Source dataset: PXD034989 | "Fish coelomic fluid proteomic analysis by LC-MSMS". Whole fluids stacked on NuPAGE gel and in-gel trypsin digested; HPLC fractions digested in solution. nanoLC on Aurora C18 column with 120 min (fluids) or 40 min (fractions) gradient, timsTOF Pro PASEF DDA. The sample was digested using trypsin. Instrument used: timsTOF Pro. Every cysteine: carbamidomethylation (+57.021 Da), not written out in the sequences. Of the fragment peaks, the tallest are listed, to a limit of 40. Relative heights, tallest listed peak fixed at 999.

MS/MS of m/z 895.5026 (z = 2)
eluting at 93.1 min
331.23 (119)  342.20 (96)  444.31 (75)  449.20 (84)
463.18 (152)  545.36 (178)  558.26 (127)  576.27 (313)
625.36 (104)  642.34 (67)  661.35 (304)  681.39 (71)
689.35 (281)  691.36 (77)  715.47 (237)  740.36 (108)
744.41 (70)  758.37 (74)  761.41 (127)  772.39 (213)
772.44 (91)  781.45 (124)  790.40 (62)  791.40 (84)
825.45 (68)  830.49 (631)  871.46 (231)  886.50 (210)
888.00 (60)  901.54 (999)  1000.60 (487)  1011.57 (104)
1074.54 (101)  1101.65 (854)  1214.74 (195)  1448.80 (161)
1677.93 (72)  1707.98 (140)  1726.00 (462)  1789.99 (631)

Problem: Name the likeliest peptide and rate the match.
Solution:
1. IDLSM[Oxidation]LTVADGLTLAIK - 0.99

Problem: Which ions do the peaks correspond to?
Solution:
331.23,y3
444.31,y4
545.36,y5
715.47,y7
830.49,y8
901.54,y9
1000.60,y10
1101.65,y11
1214.74,y12
681.39,y13 2+
1448.80,y14
781.45,y15 2+
342.20,b3
576.27,b5
689.35,b6
790.40,b7
772.44,y15-H2O 2+
558.26,b5-H2O
625.36,b6-CH4SO
772.39,b7-H2O
871.46,b8-H2O
661.35,a6
886.50,prec-H2O 2+
1789.99,prec
449.20,int SM[Oxidation]LT
463.18,int DLSM[Oxidation]

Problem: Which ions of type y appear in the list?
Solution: y3, y4, y5, y7, y8, y9, y10, y11, y12, y13, y14 and y15.

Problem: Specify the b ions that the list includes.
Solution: b3, b5, b6 and b7.

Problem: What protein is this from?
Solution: Catechol-O-methyltransferase domain containing 1 (A0A8C2H395, Cyprinus carpio), residues 232 to 248 (other genes whose proteins hold it: 4).

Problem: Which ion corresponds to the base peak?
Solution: For m/z 901.54, the assignment is y9: the last 9 residues (ADGLTLAIK), charge 1+.